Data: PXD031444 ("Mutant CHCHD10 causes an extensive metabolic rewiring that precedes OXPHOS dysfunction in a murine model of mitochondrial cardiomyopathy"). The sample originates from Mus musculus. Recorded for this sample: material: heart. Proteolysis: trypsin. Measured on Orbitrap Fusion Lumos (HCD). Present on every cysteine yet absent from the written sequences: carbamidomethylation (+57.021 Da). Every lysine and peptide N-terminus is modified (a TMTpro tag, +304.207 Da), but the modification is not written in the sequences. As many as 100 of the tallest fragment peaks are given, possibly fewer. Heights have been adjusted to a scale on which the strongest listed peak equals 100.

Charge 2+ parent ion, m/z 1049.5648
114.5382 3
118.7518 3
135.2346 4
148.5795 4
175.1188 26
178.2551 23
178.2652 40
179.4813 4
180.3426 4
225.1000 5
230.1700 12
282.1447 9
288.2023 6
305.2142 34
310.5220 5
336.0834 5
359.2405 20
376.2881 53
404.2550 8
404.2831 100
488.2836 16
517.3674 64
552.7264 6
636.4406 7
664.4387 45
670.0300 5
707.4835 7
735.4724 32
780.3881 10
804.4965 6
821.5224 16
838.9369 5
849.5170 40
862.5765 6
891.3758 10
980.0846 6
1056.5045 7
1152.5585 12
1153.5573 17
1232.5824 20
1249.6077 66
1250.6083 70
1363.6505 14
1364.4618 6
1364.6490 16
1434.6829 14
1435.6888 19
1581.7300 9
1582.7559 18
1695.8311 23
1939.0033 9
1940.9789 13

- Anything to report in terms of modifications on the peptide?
  The answer is no.

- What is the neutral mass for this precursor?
  That works out to 2097.115 Da: (m/z − 1.00728) × 2.

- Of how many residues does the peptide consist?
  16 residues.

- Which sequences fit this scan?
  1. VLFANPPSSTYEEALR | 0.99

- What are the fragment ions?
  175.1188: y1
282.1447: internal PPS
288.2023: y2
305.2142: tag ion
359.2405: y3
376.2881: a1
404.2831: b1
488.2836: y4
517.3674: b2
636.4406: a3
664.4387: b3
707.4835: a4
735.4724: b4
780.3881: y6
821.5224: a5
849.5170: b5
1152.5585: y10
1153.5573: y10 iso1
1232.5824: y11-NH3
1249.6077: y11
1250.6083: y11 iso1
1363.6505: y12
1364.6490: y12 iso1
1434.6829: y13
1435.6888: y13 iso1

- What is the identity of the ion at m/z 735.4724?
  Peak m/z 735.4724 -> b4: the first 4 residues (VLFA), charge 1+.